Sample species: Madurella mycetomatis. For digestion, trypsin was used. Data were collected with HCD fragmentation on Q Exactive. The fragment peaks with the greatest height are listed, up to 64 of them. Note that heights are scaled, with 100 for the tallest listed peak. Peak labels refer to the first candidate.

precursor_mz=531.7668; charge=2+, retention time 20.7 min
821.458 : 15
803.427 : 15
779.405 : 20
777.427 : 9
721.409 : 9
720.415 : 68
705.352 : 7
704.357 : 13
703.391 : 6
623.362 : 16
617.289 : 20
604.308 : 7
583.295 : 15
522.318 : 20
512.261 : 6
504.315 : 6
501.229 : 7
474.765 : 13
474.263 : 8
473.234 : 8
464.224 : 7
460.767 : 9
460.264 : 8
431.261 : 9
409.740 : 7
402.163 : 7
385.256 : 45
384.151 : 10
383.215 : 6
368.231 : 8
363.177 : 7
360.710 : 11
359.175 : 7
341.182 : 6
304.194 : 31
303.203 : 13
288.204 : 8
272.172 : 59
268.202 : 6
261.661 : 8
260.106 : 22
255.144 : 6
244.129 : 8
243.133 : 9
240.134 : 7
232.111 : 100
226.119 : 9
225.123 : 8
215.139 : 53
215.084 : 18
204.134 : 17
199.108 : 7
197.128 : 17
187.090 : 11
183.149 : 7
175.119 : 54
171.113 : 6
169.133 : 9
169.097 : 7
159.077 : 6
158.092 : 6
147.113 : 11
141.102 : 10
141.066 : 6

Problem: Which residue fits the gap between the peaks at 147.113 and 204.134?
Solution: gap=57.021; residue=glycine (G); residue mass=57.021

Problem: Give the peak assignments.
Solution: {"a2": 232.11, "b2": 260.11, "y2": 204.13, "y9": 803.43, "y3": 303.20, "y8": 704.36, "y1": 147.11, "y5": 431.26, "b3": 359.18}

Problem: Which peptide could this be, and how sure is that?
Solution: C(+57.02)VVTGDGAVGK [firm, 99%]

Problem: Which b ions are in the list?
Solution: b2 and b3.